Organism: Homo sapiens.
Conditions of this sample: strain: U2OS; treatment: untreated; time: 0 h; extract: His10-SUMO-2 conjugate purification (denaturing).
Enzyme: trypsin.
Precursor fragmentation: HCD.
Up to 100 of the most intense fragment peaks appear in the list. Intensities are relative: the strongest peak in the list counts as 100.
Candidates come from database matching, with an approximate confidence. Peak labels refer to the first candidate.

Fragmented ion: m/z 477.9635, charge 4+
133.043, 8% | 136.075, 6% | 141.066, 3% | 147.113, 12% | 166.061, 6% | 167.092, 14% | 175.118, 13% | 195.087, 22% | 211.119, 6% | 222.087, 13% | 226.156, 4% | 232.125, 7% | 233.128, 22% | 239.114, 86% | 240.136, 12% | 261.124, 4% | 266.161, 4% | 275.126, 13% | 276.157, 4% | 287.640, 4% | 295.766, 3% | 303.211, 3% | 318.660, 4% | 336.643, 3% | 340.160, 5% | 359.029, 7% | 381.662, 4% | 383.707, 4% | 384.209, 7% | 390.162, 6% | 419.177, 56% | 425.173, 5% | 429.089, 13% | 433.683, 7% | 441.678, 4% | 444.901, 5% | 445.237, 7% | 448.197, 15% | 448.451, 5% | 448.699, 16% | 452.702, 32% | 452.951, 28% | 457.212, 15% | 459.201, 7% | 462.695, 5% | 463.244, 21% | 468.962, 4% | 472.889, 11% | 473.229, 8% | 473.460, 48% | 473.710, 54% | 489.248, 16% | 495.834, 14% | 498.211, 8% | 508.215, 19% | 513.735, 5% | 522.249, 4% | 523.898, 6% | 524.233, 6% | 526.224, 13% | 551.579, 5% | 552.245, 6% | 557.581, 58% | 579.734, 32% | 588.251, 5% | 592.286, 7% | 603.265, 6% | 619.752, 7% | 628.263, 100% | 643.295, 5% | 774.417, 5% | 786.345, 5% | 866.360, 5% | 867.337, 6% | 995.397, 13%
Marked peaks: y(1) 147.11, y(2) 303.21, y(3) 463.24, y(3)(2+) 232.13, y(4) 592.29, y(6) 866.36, y(6)(2+) 433.68, y(7) 995.40, y(7)(2+) 498.21, y(8)(2+) 579.73, y(9)(2+) 628.26, y(9)(3+) 419.18, y(12)(3+) 523.90, y(13)(3+) 557.58, y(14)(3+) 603.27, y(14)(4+) 452.70, b(2) 239.11, b(3) 340.16, b(5) 526.22, b(9)(2+) 522.25, b(14)(3+) 588.25, y(4)-H2O(2+) 287.64, y(6)-NH3(2+) 425.17, y(9)-NH3(2+) 619.75, b(5)-H2O 508.22, b(6)-H2O(2+) 318.66, b(9)-NH3(2+) 513.74, a(2) 211.12, prec-H2O(4+) 473.46, prec-NH3(4+) 473.71, int KP 226.16, int PY-CO 233.13, int PY 261.12, Imm-C(cam) 133.04, Imm-Y 136.08, y(14)(4+)+i 452.95, y(12)(3+)+i 524.23
Candidate peptides:
#1 THTGEKPYEC[Carbamidomethyl]NEC[Carbamidomethyl]RK, probability 99%
Elemental formula: C77H121N25O28S2; Monoisotopic mass: 1907.8254 Da; Share of listed intensity explained: 69%; Bonds covered: 12 of 14; Organism: Homo sapiens; Precursor neutral mass: 1907.825 Da